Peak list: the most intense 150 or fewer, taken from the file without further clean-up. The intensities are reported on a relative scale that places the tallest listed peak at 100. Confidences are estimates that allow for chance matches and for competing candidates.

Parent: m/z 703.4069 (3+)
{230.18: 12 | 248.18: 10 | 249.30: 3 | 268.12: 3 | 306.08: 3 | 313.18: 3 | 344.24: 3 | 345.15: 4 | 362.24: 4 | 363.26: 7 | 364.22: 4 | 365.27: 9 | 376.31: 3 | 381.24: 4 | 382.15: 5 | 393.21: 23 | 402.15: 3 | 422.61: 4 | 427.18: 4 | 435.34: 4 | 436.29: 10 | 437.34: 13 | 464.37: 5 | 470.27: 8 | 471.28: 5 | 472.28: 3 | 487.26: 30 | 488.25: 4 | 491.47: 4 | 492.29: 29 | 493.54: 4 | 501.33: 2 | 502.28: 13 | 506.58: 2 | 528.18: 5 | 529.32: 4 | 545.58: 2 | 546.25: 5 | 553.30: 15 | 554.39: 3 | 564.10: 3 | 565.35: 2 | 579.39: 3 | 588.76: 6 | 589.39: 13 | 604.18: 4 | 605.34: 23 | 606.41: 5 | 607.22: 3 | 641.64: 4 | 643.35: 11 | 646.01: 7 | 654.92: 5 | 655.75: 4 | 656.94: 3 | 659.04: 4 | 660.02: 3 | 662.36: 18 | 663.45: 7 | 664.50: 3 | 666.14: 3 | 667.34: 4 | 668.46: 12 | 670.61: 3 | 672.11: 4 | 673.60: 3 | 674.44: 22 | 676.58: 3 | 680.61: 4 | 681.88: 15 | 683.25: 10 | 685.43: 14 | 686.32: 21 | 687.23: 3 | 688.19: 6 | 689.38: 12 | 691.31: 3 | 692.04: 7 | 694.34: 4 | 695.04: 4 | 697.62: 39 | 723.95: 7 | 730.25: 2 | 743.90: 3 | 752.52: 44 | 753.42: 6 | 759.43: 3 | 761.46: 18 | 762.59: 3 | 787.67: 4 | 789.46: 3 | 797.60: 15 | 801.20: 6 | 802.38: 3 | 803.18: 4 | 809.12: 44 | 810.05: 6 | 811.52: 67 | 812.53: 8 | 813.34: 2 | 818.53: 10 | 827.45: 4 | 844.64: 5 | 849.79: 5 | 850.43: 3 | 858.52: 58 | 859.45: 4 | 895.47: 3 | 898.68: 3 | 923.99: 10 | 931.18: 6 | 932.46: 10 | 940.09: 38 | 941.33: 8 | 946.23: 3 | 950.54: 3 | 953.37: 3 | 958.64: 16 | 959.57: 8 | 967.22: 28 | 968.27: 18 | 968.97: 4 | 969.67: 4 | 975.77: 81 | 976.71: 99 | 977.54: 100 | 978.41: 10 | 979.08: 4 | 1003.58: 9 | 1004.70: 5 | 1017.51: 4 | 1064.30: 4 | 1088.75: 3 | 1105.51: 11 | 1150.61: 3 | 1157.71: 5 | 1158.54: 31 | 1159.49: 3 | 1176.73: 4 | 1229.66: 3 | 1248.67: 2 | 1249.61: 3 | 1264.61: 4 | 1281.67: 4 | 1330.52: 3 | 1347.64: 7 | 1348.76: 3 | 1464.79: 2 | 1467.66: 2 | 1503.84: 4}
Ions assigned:
y4: 487.26
y6: 958.64
y7: 1105.51
y7 2+: 553.30
y8: 1176.73
y10: 1347.64
y10 2+: 674.44
y12: 1503.84
y12 2+: 752.52
y13 2+: 809.12
y14 2+: 858.52
b1: 393.21
b2: 492.29
b3: 605.34
b4: 662.36
b5: 761.46
b6: 818.53
b7: 932.46
b8: 1003.58
b8 2+: 502.28
b9: 1150.61
b10: 1264.61
b11 2+: 811.52
b13 2+: 923.99
y4-NH3: 470.27
a1: 365.27
precursor-H2O 3+: 697.62
y4 13C: 488.25
b3 13C: 606.41
b4 13C: 663.45
b5 13C: 762.59
y6 13C: 959.57
b8 13C: 1004.70
y10 13C: 1348.76
Proposed peptide: [TMT6plex]-YVIGVGNAFNK[TMT6plex]PQSR [99%]
Modifications: a TMT 6/10/11-plex tag on the N-terminus and a TMT 6/10/11-plex tag on K11; Molecular formula: C90[13C]8H156N24[15N]2O25; Calculated monoisotopic mass: 2107.1944 Da; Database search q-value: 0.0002; Neutral mass: 2107.199 Da; Stretches of unproven order: P12-Q13, S14-R15

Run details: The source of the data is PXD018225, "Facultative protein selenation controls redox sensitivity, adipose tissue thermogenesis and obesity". The sample originates from Mus musculus. Digestion enzyme: trypsin. Precursors were fragmented using CID; instrument: LTQ Orbitrap Velos. The fragment scans are low resolution (about ±0.5 m/z).